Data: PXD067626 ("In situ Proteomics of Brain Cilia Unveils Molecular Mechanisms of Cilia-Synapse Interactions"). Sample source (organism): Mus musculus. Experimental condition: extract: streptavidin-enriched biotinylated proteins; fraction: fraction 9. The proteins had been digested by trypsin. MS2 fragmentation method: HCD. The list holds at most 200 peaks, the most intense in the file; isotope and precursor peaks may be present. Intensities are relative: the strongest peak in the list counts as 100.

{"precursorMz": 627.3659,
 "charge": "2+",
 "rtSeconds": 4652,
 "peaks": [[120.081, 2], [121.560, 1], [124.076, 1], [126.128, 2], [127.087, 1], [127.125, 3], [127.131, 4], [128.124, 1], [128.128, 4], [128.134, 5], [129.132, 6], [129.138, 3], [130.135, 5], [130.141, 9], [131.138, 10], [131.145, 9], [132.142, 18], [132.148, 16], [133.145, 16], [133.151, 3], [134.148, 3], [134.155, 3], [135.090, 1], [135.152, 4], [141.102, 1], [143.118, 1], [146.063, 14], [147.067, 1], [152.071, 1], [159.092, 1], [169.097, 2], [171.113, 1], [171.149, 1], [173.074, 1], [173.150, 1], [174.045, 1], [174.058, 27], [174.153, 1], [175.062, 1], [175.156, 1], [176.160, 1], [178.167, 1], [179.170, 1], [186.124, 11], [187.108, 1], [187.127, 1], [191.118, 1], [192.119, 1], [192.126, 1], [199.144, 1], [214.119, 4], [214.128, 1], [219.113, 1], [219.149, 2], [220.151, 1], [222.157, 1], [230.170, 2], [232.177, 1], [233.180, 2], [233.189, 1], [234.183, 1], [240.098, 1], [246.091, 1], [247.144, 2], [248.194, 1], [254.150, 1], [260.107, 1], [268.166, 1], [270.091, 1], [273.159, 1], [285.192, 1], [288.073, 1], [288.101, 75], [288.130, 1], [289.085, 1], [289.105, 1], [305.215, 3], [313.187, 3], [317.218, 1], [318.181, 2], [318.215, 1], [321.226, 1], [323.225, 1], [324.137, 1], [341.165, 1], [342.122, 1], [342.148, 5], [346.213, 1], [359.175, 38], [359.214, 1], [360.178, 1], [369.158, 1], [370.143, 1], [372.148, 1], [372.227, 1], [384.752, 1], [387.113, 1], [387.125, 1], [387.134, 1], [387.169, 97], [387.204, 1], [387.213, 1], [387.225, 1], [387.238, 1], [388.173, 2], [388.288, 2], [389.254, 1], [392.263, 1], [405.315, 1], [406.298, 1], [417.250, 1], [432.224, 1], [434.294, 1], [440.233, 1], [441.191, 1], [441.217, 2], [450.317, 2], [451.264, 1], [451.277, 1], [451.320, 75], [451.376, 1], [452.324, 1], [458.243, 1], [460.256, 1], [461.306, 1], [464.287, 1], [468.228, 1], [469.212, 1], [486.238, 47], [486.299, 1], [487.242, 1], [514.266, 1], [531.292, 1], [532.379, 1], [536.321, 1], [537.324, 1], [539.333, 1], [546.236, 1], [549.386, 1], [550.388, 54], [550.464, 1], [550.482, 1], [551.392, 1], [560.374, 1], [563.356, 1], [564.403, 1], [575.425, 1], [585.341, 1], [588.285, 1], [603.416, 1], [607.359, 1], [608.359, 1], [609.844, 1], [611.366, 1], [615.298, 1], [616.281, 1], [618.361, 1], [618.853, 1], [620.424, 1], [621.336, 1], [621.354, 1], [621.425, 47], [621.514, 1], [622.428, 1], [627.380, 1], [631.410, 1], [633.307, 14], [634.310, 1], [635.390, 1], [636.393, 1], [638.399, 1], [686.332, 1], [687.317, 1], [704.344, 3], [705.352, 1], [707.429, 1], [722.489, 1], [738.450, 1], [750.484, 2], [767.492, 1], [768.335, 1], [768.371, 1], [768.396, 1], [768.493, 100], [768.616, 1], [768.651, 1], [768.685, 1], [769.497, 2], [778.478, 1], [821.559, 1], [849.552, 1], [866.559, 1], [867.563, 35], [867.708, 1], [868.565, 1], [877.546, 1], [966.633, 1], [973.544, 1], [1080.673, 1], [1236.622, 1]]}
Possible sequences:
  [+42.0106]-MNVVFAVK[+304.2071] - confident, 99%
Modifications: acetylation on the N-terminus and a TMTpro tag on K8
Formula: C52[13C]7H97N11[15N]2O14S
Precursor error: -0.1 ppm
Bonds covered: 7 of 7
Taxon: Mus musculus
Observed mass: 1252.717 Da
Explained peaks: 120.081 Imm-F | 126.128 tag reporter | 127.125 tag reporter | 127.131 tag reporter | 128.124 tag reporter | 128.128 tag reporter | 128.134 tag reporter | 129.132 tag reporter | 129.138 tag reporter | 130.135 tag reporter | 130.141 tag reporter | 131.138 tag reporter | 131.145 tag reporter | 132.142 tag reporter | 132.148 tag reporter | 133.145 tag reporter | 133.151 tag reporter | 134.148 tag reporter | 134.155 tag reporter | 135.152 tag reporter | 143.118 internal-AV-CO | 146.063 a1 | 147.067 a1 iso1 | 171.113 internal-AV | 171.149 internal-VV-CO | 174.058 b1 | 175.062 b1 iso1 | 186.124 internal-NV-CO | 187.127 internal-NV-CO iso1 | 191.118 internal-FA-CO | 192.119 internal-FA-CO iso1 | 199.144 internal-VV | 214.119 internal-NV | 219.113 internal-FA | 219.149 internal-VF-CO | 220.151 internal-VF-CO iso1 | 247.144 internal-VF | 260.107 a2 | 270.091 b2-H2O | 288.101 b2 | 289.105 b2 iso1 | 305.215 tag ion | 313.187 internal-NVV | 318.181 internal-VFA | 346.213 internal-VVF | 359.175 a3 | 360.178 a3 iso1 | 369.158 b3-H2O | 370.143 b3-NH3 | 384.752 y4++ | 387.169 b3 | 417.250 internal-VVFA | 434.294 y1-NH3 | 451.320 y1 | 452.324 y1 iso1 | 458.243 a4 | 460.256 internal-NVVF | 468.228 b4-H2O | 469.212 b4-NH3 | 486.238 b4 | 487.242 b4 iso1 | 532.379 y2-H2O | 550.388 y2 | 551.392 y2 iso1 | 603.416 y3-H2O | 615.298 b5-H2O | 616.281 b5-NH3 | 618.361 precursor-H2O++ | 618.853 precursor-NH3++ | 621.425 y3 | 622.428 y3 iso1 | 633.307 b5 | 634.310 b5 iso1 | 686.332 b6-H2O | 687.317 b6-NH3 | 704.344 b6 | 705.352 b6 iso1 | 750.484 y4-H2O | 768.493 y4 | 867.563 y5 | 868.565 y5 iso1 | 966.633 y6 | 1080.673 y7